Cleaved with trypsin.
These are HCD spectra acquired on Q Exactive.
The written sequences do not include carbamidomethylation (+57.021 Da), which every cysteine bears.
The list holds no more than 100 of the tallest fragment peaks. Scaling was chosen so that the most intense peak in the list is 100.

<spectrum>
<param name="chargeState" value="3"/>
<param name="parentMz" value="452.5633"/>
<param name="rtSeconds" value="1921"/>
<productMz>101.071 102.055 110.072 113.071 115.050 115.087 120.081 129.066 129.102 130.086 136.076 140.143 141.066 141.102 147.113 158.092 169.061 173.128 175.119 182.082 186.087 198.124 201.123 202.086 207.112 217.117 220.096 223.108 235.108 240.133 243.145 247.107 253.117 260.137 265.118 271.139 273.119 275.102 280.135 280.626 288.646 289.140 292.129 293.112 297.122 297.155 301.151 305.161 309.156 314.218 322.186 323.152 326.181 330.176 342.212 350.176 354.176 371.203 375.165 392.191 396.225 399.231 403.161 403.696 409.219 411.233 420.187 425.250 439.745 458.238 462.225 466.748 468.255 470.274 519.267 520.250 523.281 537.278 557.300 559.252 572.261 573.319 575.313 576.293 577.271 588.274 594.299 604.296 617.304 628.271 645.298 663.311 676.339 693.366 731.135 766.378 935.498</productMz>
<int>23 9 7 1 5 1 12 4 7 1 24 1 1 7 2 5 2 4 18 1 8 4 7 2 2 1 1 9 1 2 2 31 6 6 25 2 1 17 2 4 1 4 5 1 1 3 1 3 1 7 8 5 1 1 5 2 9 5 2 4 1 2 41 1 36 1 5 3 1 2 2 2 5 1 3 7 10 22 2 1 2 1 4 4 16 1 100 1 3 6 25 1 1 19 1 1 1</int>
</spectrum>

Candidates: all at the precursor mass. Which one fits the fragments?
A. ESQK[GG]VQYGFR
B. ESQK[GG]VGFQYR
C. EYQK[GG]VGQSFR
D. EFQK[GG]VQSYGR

Option C.

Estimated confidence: secure
Peak labels:
ion	m/z
y1	175.119
y2	322.186
y3	409.219
y4	537.278
y5	594.299
y6	693.366
y7	935.498
y7^2	468.255
b2	293.112
b4	663.311
y1-NH3	158.092
y2-NH3	305.161
y3-NH3	392.191
y4-H2O	519.267
y4-NH3	520.250
y4-H2O^2	260.137
y5-H2O	576.293
y5-NH3	577.271
y5-H2O^2	288.646
y5-NH3^2	289.140
y6-NH3	676.339
y8-H2O^2	523.281
b2-H2O	275.102
b3-H2O	403.161
b4-H2O	645.298
b4-H2O^2	323.152
a1	102.055
a2	265.118
internal GQ	186.087
internal SF-CO	207.112
internal SF	235.108
internal GQS	273.119
internal YQ	292.129
internal K[GG]V-CO	314.218
internal K[GG]V	342.212
internal QK[GG]	371.203
internal K[GG]VG	399.231
internal GQSF	420.187
internal QK[GG]V	470.274
imm Q	101.071
imm F	120.081
imm Y	136.076